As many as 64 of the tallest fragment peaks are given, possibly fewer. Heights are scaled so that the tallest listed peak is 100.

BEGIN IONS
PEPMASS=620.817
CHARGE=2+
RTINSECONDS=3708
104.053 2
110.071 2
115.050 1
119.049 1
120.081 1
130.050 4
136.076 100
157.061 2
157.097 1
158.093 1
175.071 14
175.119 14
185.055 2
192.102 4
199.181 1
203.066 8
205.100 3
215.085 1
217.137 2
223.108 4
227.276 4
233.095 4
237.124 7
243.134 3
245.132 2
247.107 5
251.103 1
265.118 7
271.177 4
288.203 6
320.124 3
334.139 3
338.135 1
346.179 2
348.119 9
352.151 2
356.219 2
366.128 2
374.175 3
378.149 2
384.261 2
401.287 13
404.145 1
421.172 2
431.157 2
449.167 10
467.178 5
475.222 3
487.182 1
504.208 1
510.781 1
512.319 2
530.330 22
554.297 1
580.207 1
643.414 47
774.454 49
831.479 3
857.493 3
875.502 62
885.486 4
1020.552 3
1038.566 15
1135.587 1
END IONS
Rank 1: DSYTMLEILR, probability 99%
PTMs: none
Cleavages seen: 8 of 9
Precursor neutral mass: 1239.619 Da
Residues whose order the peaks leave open: D1-S2
Fragment annotation:
imm(M)	104.053
imm(Y)	136.076
y_1-NH3	158.093
a_2	175.071
y_1	175.119
b_2-H2O	185.055
b_2	203.066
int TM-CO	205.100
int TM-H2O	215.085
int ML-CO	217.137
int SY-CO	223.108
int TM	233.095
int YT-CO	237.124
int LE	243.134
int ML	245.132
int YT-H2O	247.107
int SY	251.103
int YT	265.118
y_2-NH3	271.177
y_2	288.203
int SYT-H2O	334.139
a_3	338.135
int TML	346.179
b_3-H2O	348.119
int SYT	352.151
int LEI	356.219
b_3	366.128
int MLE	374.175
y_3-NH3	384.261
y_3	401.287
b_4-H2O	449.167
b_4	467.178
int TMLE	475.222
y_8-H2O++	510.781
y_4-H2O	512.319
y_4	530.330
y_9-H2O++	554.297
b_5-H2O	580.207
y_5	643.414
y_6	774.454
y_7-H2O	857.493
y_7	875.502
y_8-H2O	1020.552
y_8	1038.566

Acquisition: Cleavage enzyme: trypsin. Tandem mass spectra were obtained by HCD.